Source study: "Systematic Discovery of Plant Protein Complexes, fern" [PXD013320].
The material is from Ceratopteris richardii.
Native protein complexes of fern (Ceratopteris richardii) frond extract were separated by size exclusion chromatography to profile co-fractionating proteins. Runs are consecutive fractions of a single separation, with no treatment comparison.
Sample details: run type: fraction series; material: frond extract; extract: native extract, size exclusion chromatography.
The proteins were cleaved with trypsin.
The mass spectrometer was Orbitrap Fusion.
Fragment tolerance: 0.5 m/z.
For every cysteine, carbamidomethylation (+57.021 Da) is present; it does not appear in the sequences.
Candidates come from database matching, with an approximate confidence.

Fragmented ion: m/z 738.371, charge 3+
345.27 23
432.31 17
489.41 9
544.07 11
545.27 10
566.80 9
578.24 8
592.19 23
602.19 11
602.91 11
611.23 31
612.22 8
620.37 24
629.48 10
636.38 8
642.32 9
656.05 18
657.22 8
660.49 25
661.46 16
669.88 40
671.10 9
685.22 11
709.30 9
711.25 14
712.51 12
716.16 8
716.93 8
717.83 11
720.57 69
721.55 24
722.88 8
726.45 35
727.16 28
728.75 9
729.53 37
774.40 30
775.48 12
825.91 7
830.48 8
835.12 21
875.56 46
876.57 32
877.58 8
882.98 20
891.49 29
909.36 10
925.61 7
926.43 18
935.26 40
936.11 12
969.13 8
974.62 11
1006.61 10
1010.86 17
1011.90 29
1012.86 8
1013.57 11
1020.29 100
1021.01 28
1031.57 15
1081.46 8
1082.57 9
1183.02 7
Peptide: AVCVVHNETATGVTNDLSGIR (prob. 0.99)
Mods: only the fixed ones
Theoretical neutral mass: 2212.0906 Da
Intensity explained: 49%
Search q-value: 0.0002
Taxon: Ceratopteris richardii
Observed mass: 2212.091 Da
Residues whose order the peaks leave open: A1-E8, T9-A10, G19-I20
Ions assigned: y3 (345.27), y4 (432.31), y11^2 (566.80), b11^2 (592.19), b12^2 (620.37), y6 (660.49), b13^2 (669.88), b14^2 (720.57), y7 or y15^2 (774.40), b16-18^2 (825.91), b16^2 (835.12), y8 (875.56), y8 isotope (876.57), b8-18 or b17^2 (891.49), b8 (909.36), b18^2 (935.26), y9 (974.62), b20^2 (1020.29), y10 (1031.57), b10 (1081.46)